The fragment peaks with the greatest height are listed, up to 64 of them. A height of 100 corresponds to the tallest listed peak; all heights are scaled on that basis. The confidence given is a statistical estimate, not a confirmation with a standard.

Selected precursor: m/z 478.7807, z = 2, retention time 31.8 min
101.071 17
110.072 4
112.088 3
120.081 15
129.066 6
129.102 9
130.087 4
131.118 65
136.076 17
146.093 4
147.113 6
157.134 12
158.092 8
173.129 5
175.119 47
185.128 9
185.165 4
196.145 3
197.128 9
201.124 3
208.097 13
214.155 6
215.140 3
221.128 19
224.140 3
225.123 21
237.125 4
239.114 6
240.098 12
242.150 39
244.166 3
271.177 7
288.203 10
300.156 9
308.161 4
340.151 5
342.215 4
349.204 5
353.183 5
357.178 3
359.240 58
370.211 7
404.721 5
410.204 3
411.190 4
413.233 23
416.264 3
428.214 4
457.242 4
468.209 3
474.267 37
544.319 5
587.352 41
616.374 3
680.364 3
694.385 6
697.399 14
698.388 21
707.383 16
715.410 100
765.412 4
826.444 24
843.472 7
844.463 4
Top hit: LQQLN[Deamidated]AIR (almost certain, 99%)
PTMs: deamidation on N5 | Theoretical neutral mass: 955.5451 Da | Mass error: +1.8 ppm | Matched intensity: 62% | Bonds covered: 7 of 7 | Observed mass: 955.547 Da | Residues the ladder does not order: none
Fragment annotation: 101.071 is immonium Q | 112.088 is immonium R-NH3 | 157.134 is int. AI-CO | 158.092 is y1-NH3 | 175.119 is y1 | 185.128 is int. AI | 214.155 is a2 | 224.140 is b2-H2O | 225.123 is b2-NH3 | 242.150 is b2 | 271.177 is y2-NH3 | 288.203 is y2 | 300.156 is int. LN[Deamidated]A | 342.215 is a3 | 353.183 is b3-NH3 | 357.178 is int. QLN[Deamidated] | 359.240 is y3 | 370.211 is b3 | 428.214 is int. QLN[Deamidated]A | 457.242 is y4-NH3 | 474.267 is y4 | 587.352 is y5 | 698.388 is y6-NH3 | 715.410 is y6 | 765.412 is b7-NH3 | 826.444 is y7-NH3 | 843.472 is y7

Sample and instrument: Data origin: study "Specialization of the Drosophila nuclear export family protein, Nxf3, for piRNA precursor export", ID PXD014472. Origin (species): Drosophila melanogaster. The sample: strain: w1118; material: ovary; genotype: wild type (control); time: 3-5 days old; treatment: Nxf3 immunoprecipitation; extract: anti-Nxf3 immunoprecipitate, on-bead trypsin digest. Proteolysis was carried out with trypsin. The instrument in this experiment was Q Exactive HF; ions were fragmented by HCD.